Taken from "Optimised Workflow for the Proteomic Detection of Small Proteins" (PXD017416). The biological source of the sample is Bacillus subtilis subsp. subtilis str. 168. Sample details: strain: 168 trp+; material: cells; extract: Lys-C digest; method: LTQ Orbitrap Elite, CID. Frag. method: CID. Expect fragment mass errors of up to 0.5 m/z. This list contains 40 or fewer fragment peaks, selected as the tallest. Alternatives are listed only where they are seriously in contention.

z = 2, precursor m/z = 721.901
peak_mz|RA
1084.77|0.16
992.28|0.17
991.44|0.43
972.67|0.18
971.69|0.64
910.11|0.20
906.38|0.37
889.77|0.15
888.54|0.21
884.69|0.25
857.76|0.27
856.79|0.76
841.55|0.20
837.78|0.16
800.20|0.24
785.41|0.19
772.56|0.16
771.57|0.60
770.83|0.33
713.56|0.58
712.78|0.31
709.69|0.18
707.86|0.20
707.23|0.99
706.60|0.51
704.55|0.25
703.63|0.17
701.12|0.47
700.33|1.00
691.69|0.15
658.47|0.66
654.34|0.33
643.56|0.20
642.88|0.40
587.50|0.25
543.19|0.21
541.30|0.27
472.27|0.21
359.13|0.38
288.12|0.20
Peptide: [+43.0058]-DEALSLIANGLRK (probable)
Mods: carbamylation on the N-terminus; Theoretical neutral mass: 1441.7889 Da; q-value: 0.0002; From protein: Gamma-glutamyl phosphate reductase (proA, P39821); Taxon: Bacillus subtilis; Precursor neutral mass: 1441.787 Da; Residues the ladder does not order: N9-K13
Marked peaks: 658.47 = y6; 971.69 = y9; 771.57 = y7; 642.88 = y12^2+; 359.13 = b3; 654.34 = b6-H2O; 712.78 = precursor-H2O^2+; 541.30 = b5-H2O; 884.69 = y8; 587.50 = y5; 543.19 = y10^2+; 472.27 = b4; 288.12 = b2; 785.41 = b7; 972.67 = y9 iso1; 1084.77 = y10; 772.56 = y7 iso1